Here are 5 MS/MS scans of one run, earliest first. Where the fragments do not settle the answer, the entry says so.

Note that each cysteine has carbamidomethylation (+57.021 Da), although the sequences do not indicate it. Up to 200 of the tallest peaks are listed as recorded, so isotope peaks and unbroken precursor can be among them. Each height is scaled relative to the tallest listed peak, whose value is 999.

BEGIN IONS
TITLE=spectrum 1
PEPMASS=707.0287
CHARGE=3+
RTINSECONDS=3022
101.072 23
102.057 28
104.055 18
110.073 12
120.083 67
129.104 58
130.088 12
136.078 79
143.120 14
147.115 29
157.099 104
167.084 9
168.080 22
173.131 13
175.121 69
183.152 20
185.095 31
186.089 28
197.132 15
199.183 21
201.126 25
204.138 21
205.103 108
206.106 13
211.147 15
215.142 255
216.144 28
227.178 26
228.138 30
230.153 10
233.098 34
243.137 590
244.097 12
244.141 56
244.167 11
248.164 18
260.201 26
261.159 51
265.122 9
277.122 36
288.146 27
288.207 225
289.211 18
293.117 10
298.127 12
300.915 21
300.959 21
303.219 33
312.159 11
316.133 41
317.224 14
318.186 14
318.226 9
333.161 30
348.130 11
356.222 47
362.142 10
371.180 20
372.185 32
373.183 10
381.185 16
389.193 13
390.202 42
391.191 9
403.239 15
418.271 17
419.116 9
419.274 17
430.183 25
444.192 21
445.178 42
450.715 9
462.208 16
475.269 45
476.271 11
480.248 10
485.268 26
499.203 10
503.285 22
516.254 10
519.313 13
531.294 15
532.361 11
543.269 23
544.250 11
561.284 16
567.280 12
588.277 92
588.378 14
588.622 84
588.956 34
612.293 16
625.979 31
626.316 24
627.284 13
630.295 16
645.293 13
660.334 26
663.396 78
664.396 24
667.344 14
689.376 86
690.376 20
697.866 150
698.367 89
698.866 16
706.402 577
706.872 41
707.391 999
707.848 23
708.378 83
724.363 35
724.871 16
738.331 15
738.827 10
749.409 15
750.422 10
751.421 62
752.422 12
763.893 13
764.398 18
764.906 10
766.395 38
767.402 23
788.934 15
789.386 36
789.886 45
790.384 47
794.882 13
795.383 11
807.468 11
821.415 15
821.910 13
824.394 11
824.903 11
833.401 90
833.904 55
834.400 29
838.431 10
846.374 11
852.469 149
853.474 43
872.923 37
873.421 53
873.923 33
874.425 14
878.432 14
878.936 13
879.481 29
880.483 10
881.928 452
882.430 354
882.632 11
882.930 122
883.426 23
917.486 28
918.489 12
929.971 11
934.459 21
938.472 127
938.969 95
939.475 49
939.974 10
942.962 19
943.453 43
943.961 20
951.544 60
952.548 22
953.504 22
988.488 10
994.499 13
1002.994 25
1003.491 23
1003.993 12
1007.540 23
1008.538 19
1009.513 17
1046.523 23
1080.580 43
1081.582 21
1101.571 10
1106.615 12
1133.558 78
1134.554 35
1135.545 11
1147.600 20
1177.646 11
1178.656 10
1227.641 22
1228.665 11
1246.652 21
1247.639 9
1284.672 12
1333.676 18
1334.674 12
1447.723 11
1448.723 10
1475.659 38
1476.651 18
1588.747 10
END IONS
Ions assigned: 175.121 y1 +R, 288.207 y2 +L, 403.239 y3 +D, 531.294 y4 +Q, 660.334 y5 +E, 789.386 y6 +E, 917.486 y7 +K, 1046.523 y8 +E, 1133.558 y9 +S, 567.280 y9 2+, 1246.652 y10 +I, 1333.676 y11 +S, 667.344 y11 2+, 1447.723 y12 +N, 724.363 y12 2+, 789.886 y13 2+ +M, 833.401 y14 2+ +S, 881.928 y15 2+ +P, 938.472 y16 2+ +L, 625.979 y16 3+, 1002.994 y17 2+ +E, 243.137 b2 +IE, 356.222 b3 +L, 824.394 y14-H2O 2+, 872.923 y15-H2O 2+, 873.421 y15-NH3 2+, 215.142 a2, 157.099 int. PS-CO, 167.084 int. PS-H2O, 173.131 int. SI-CO, 183.152 int. LP-CO, 185.095 int. PS, 201.126 int. SI, 211.147 int. LP, 244.097 int. QD, 430.183 int. PSMN, 630.295 int. PSMNSI, 101.072 imm. Q, 102.057 imm. E, 104.055 imm. M, 216.144 a2 isotope, 244.141 b2 isotope, 289.211 y2 isotope, 626.316 y16 3+ isotope, 724.871 y12 2+ isotope, 790.384 y13 2+ isotope, 833.904 y14 2+ isotope, 834.400 y14 2+ 2nd isotope, 873.923 y15-NH3 2+ isotope, 874.425 y15-NH3 2+ 2nd isotope, 882.430 y15 2+ isotope, 882.930 y15 2+ 2nd isotope, 883.426 y15 2+ 3rd isotope, 918.489 y7 isotope, 938.969 y16 2+ isotope, 939.475 y16 2+ 2nd isotope, 939.974 y16 2+ 3rd isotope, 1003.491 y17 2+ isotope, 1003.993 y17 2+ 2nd isotope, 1134.554 y9 isotope, 1334.674 y11 isotope, 1448.723 y12 isotope
Likeliest peptide: IELPSMNSISEKEEQDLR isolated at M+1 99%
Modified residues: none
Calculated monoisotopic mass: 2117.0310 Da
Explained intensity: 43%
From protein: DNA translocase FtsK (RAK27_15675, A0AAW9K661)
Order not shown by the fragments: none

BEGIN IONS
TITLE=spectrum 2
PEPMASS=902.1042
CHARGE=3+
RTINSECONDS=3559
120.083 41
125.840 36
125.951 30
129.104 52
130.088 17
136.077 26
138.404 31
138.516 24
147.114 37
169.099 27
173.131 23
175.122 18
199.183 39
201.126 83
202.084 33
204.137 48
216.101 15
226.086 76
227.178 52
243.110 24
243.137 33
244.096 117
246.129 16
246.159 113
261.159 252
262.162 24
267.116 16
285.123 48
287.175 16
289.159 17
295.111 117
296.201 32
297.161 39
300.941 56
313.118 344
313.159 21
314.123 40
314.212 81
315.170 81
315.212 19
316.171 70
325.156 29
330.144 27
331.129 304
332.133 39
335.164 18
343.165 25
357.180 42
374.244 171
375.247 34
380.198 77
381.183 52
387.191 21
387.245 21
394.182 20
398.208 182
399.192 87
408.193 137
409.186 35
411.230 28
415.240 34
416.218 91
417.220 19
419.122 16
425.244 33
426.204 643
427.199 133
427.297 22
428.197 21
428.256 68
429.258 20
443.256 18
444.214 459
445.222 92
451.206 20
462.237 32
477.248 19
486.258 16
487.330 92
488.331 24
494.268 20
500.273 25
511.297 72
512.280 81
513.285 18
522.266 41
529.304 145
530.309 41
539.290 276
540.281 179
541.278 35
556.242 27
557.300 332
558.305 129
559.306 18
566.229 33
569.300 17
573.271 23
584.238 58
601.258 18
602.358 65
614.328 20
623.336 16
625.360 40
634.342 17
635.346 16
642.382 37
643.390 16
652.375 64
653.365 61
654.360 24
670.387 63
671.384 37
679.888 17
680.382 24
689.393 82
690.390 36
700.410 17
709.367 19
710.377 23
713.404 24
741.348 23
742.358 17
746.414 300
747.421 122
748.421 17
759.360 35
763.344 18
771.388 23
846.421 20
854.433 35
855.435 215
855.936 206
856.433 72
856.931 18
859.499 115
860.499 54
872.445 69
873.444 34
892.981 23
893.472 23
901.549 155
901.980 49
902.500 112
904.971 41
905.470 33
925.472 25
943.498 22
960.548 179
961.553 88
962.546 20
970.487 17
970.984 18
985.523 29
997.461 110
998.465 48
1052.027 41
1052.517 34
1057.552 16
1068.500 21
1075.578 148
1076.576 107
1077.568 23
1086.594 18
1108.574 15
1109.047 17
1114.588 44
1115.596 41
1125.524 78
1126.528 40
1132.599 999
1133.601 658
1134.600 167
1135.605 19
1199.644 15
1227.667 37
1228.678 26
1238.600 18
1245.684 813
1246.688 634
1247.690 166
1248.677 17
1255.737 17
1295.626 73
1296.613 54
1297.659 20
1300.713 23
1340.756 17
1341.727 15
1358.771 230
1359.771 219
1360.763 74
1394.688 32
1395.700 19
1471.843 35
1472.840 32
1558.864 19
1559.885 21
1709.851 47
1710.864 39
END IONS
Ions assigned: 175.122 y1 +R, 246.159 y2 +A, 462.237 y4 +TD, 763.344 y6 +WD, 997.461 y8 +PH, 1068.500 y9 +A, 1125.524 y10 +G, 1238.600 y11 +L, 1295.626 y12 +G, 1394.688 y13 +V, 771.388 y14 2+ +F, 1709.851 y16 +PA, 855.435 y16 2+, 904.971 y17 2+ +V, 970.487 y18 2+ +M, 1052.027 y19 2+ +Y, 243.110 b3 +AGN, 330.144 b4 +S, 601.258 b7 +DGV, 846.421 y16-H2O 2+, 226.086 b3-NH3, 313.118 b4-NH3, 584.238 b7-NH3, 573.271 a7, 120.083 imm. F, 136.077 imm. Y, 314.123 b4-NH3 isotope, 855.936 y16 2+ isotope, 856.433 y16 2+ 2nd isotope, 856.931 y16 2+ 3rd isotope, 905.470 y17 2+ isotope, 970.984 y18 2+ isotope, 998.465 y8 isotope, 1126.528 y10 isotope, 1395.700 y13 isotope, 1710.864 y16 isotope
Likeliest peptide: AGNSDGVYMVPAFVGLGAPHWDTDAR isolated at M+1 55%; else AGN[Deamidated]SDGVYMVPAFVGLGAPHWDTDAR 35%
From protein: Glycerol kinase (glpK, A0AAW9JWM7)

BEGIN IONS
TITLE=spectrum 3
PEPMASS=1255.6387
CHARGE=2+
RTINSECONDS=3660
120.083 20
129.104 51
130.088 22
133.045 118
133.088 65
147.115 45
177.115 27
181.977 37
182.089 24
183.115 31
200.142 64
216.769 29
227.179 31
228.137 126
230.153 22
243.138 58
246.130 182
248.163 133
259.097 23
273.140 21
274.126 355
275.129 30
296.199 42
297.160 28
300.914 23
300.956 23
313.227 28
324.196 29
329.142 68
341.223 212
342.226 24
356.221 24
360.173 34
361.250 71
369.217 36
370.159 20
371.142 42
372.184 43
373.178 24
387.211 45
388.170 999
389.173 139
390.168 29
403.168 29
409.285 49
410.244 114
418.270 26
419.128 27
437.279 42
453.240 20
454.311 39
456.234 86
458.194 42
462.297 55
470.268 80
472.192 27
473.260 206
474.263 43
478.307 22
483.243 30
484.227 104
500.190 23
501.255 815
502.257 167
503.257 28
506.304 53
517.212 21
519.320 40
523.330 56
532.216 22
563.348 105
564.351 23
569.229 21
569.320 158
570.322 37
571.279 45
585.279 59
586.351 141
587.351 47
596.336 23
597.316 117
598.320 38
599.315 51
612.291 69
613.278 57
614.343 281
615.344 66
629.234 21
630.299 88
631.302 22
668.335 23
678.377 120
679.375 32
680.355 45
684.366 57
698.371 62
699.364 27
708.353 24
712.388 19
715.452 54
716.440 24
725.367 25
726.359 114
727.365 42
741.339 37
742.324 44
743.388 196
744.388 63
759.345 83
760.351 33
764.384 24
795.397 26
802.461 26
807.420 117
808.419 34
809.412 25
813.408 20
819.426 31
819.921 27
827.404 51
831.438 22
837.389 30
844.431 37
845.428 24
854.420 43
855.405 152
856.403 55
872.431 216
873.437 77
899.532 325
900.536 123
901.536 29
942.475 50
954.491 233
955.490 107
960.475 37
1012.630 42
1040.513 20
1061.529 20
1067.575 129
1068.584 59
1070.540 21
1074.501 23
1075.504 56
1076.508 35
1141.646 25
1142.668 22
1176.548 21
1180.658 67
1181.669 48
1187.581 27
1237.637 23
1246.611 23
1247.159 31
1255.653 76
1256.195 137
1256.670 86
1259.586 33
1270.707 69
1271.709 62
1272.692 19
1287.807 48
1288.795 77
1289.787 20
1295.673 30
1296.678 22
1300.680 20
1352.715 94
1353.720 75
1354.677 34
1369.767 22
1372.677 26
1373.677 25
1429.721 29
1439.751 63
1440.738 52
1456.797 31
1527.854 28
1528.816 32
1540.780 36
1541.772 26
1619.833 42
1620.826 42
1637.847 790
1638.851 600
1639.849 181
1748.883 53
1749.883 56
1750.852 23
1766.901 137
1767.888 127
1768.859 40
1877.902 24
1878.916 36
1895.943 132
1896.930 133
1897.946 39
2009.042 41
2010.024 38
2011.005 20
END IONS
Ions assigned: 147.115 y1 +K, 248.163 y2 +T, 361.250 y3 +I, 462.297 y4 +T, 563.348 y5 +T, 678.377 y6 +D, 807.420 y7 +E, 954.491 y8 +F, 1067.575 y9 +I, 1180.658 y10 +I, 1352.715 y12 +GD, 1439.751 y13 +S, 1540.780 y14 +T, 1637.847 y15 +P, 819.426 y15 2+, 1766.901 y16 +E, 1895.943 y17 +E, 2009.042 y18 +L, 274.126 b2 +CL, 388.170 b3 +N, 501.255 b4 +L, 614.343 b5 +L, 743.388 b6 +E, 872.431 b7 +E, 1070.540 b9 +PT, 129.104 y1-H2O, 130.088 y1-NH3, 230.153 y2-H2O, 1619.833 y15-H2O, 1748.883 y16-H2O, 1878.916 y17-NH3, 370.159 b3-H2O, 371.142 b3-NH3, 483.243 b4-H2O, 484.227 b4-NH3, 596.336 b5-H2O, 597.316 b5-NH3, 725.367 b6-H2O, 726.359 b6-NH3, 854.420 b7-H2O, 855.405 b7-NH3, 133.045 a1, 246.130 a2, 360.173 a3, 473.260 a4, 844.431 a7, 200.142 int. LN-CO, 227.179 int. LL, 228.137 int. LN, 243.138 int. LE, 259.097 int. EE, 341.223 int. LNL, 356.221 int. LLE, 372.184 int. LEE, 373.178 int. SGDI, 454.311 int. LNLL, 458.194 int. PTSGD, 470.268 int. NLLE, 571.279 int. PTSGDI, 120.083 imm. F, 275.129 b2 isotope, 342.226 int. LNL isotope, 389.173 b3 isotope, 474.263 a4 isotope, 502.257 b4 isotope, 503.257 b4 2nd isotope, 564.351 y5 isotope, 598.320 b5-NH3 isotope, 615.344 b5 isotope, 679.375 y6 isotope, 727.365 b6-NH3 isotope, 744.388 b6 isotope, 808.419 y7 isotope, 819.921 y15 2+ isotope, 845.428 a7 isotope, 856.403 b7-NH3 isotope, 873.437 b7 isotope, 955.490 y8 isotope, 1068.584 y9 isotope, 1181.669 y10 isotope, 1353.720 y12 isotope, 1541.772 y14 isotope, 1620.826 y15-H2O isotope, 1638.851 y15 isotope, 1639.849 y15 2nd isotope, 1749.883 y16-H2O isotope
Likeliest peptide: CLNLLEEPTSGDIIFEDTTITK isolated at M+1 99%
Modified residues: only the fixed ones
Calculated monoisotopic mass: 2508.2305 Da
Explained intensity: 65%
From protein: Amino acid ABC transporter ATP-binding protein (RAK27_05965, A0AAW9K379)
Order not shown by the fragments: C1-L2, G11-D12

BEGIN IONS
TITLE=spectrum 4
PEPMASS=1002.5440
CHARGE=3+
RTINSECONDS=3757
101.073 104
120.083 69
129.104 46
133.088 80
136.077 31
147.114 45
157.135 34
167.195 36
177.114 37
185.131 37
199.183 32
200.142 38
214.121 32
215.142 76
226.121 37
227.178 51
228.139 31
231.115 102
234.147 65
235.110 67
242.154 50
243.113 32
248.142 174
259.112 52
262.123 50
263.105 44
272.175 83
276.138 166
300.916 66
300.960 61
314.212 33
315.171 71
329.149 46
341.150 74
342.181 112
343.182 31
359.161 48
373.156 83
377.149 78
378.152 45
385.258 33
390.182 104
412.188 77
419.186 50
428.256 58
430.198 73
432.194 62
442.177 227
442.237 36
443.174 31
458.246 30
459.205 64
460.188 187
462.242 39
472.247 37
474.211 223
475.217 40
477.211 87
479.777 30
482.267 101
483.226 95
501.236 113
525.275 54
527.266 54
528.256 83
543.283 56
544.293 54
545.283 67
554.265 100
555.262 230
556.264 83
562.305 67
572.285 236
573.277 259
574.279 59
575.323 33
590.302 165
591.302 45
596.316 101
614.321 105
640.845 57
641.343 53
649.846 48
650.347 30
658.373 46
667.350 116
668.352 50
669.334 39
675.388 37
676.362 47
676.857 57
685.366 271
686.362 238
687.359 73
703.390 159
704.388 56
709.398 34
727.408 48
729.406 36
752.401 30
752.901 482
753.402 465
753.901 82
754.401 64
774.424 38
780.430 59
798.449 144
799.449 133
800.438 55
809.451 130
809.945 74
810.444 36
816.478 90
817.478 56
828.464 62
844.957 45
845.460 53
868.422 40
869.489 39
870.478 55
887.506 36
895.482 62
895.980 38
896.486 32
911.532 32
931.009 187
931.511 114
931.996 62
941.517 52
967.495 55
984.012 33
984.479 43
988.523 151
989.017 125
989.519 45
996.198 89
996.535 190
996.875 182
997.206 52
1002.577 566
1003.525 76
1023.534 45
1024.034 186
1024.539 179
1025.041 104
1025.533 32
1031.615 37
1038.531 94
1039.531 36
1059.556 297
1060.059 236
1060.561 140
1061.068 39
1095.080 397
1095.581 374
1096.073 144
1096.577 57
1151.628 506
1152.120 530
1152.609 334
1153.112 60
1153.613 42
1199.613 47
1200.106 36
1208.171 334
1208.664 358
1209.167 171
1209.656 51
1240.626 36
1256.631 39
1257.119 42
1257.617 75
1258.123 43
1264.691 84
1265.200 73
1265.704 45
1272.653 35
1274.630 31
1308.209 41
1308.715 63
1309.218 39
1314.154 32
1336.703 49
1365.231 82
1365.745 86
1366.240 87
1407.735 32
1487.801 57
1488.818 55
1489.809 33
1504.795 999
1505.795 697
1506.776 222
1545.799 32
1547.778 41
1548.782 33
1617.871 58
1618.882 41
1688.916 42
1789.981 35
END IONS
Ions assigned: 147.114 y1 +K, 234.147 y2 +S, 482.267 y4 +TF, 868.422 y7 +DRD, 967.495 y8 +V, 1038.531 y9 +A, 1151.628 y10 +L, 1336.703 y13 +GGA, 1407.735 y14 +A, 1504.795 y15 +P, 752.901 y15 2+, 1617.871 y16 +I, 809.451 y16 2+, 1688.916 y17 +A, 844.957 y17 2+, 1789.981 y18 +T, 895.482 y18 2+, 931.009 y19 2+ +A, 988.523 y20 2+ +D, 1024.034 y21 2+ +A, 1059.556 y22 2+ +A, 1095.080 y23 2+ +A, 1208.171 y25 2+ +II, 1264.691 y26 2+ +L, 1308.209 y27 2+ +S, 1365.231 y28 2+ +N, 276.138 b2 +QF, 390.182 b3 +N, 477.211 b4 +S, 590.302 b5 +L, 703.390 b6 +I, 816.478 b7 +I, 887.506 b8 +A, 129.104 y1-H2O, 800.438 y16-H2O 2+, 259.112 b2-NH3, 373.156 b3-NH3, 459.205 b4-H2O, 460.188 b4-NH3, 572.285 b5-H2O, 573.277 b5-NH3, 685.366 b6-H2O, 798.449 b7-H2O, 869.489 b8-H2O, 870.478 b8-NH3, 941.517 b9-NH3, 101.073 a1, 248.142 a2, 562.305 a5, 675.388 a6, 996.198 prec-H2O 3+, 996.535 prec-NH3 3+, 157.135 int. IA-CO, 185.131 int. IA, 199.183 int. LI-CO, 214.121 int. AAA, 226.121 int. PAG, 227.178 int. LI, 235.110 int. FS, 242.154 int. GAL, 262.123 int. FN, 314.212 int. SLI, 315.171 int. NSL, 329.149 int. AAAD, 359.161 int. ADAT, 428.256 int. NSLI, 462.242 int. FNSL, 120.083 imm. F, 574.279 b5-NH3 isotope, 591.302 b5 isotope, 704.388 b6 isotope, 753.402 y15 2+ isotope, 753.901 y15 2+ 2nd isotope, 754.401 y15 2+ 3rd isotope, 799.449 b7-H2O isotope, 817.478 b7 isotope, 845.460 y17 2+ isotope, 895.980 y18 2+ isotope, 896.486 y18 2+ 2nd isotope, 931.511 y19 2+ isotope, 989.017 y20 2+ isotope, 989.519 y20 2+ 2nd isotope, 996.875 prec-NH3 3+ isotope, 997.206 prec-NH3 3+ 2nd isotope, 1024.539 y21 2+ isotope, 1025.041 y21 2+ 2nd isotope, 1025.533 y21 2+ 3rd isotope, 1039.531 y9 isotope, 1060.059 y22 2+ isotope, 1060.561 y22 2+ 2nd isotope, 1061.068 y22 2+ 3rd isotope, 1095.581 y23 2+ isotope, 1096.073 y23 2+ 2nd isotope, 1096.577 y23 2+ 3rd isotope, 1208.664 y25 2+ isotope, 1209.167 y25 2+ 2nd isotope, 1265.200 y26 2+ isotope, 1265.704 y26 2+ 2nd isotope, 1308.715 y27 2+ isotope, 1309.218 y27 2+ 2nd isotope, 1505.795 y15 isotope, 1618.882 y16 isotope
Likeliest peptide: QFNSLIIAAADATAIPAGGALAVDRDTFSK isolated at M+1 99%
Modified residues: none
Calculated monoisotopic mass: 3003.5665 Da
Explained intensity: 63%
From protein: Methylenetetrahydrofolate--tRNA-(uracil-5-)-methyltransferase TrmFO (trmFO, A0AAW9K9R8)
Order not shown by the fragments: Q1-F2, G18-A20, D24-D26, T27-F28

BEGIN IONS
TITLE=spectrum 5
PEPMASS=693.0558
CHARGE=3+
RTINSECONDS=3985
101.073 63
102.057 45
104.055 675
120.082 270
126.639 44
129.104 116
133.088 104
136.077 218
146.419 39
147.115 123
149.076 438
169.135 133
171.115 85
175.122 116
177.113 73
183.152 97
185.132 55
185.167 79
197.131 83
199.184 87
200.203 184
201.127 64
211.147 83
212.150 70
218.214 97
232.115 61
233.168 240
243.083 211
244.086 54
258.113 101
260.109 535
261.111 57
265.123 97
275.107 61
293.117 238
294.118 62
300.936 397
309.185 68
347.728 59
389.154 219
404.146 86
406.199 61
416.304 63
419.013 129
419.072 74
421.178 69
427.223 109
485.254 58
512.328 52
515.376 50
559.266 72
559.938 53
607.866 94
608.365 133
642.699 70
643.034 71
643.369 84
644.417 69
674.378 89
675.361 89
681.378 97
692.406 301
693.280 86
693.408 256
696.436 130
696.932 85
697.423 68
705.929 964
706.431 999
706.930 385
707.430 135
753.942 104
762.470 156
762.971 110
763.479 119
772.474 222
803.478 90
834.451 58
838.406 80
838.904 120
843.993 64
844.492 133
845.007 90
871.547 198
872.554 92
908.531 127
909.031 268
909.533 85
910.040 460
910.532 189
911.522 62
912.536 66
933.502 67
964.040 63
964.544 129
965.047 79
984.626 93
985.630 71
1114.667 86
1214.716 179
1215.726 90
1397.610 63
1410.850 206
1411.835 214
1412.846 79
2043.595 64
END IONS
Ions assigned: 175.122 y1 +R, 416.304 y3 +LK, 515.376 y4 +V, 644.417 y5 +E, 772.474 y6 +Q, 871.547 y7 +V, 984.626 y8 +L, 1214.716 y10 +TE, 607.866 y10 2+, 1410.850 y12 +PV, 705.929 y12 2+, 762.470 y13 2+ +L, 843.993 y14 2+ +Y, 908.531 y15 2+ +E, 260.109 b2 +MQ, 389.154 b3 +E, 697.423 y12-NH3 2+, 964.040 y16-NH3 2+, 243.083 b2-NH3, 232.115 a2, 406.199 int. EYL, 421.178 int. QEY, 427.223 int. PVTE, 101.073 imm. Q, 102.057 imm. E, 104.055 imm. M, 136.077 imm. Y, 244.086 b2-NH3 isotope, 261.111 b2 isotope, 608.365 y10 2+ isotope, 706.431 y12 2+ isotope, 706.930 y12 2+ 2nd isotope, 707.430 y12 2+ 3rd isotope, 762.971 y13 2+ isotope, 763.479 y13 2+ 2nd isotope, 844.492 y14 2+ isotope, 872.554 y7 isotope, 909.031 y15 2+ isotope, 909.533 y15 2+ 2nd isotope, 964.544 y16-NH3 2+ isotope, 965.047 y16-NH3 2+ 2nd isotope, 985.630 y8 isotope, 1215.726 y10 isotope
Likeliest peptide: MQEYLPVTELVQEVLKR isolated at M+2 99%
Modified residues: none
Calculated monoisotopic mass: 2074.1133 Da
Explained intensity: 52%
From protein: ATP-dependent DNA helicase (pcrA, A0AAW9K382)
Order not shown by the fragments: M1-Q2, P6-V7, T8-E9, L15-K16

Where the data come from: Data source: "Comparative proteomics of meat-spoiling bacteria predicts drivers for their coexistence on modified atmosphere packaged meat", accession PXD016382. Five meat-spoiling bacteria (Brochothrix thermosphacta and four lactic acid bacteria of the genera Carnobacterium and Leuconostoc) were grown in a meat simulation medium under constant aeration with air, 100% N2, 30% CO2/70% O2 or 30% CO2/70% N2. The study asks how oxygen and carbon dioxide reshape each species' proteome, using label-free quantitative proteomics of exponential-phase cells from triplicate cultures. Sample details: material: bacterial cells; medium: meat simulation medium; time: exponential growth phase. The proteins were cleaved with trypsin. Peptides were fragmented with HCD and the spectra were recorded on Q Exactive HF-X.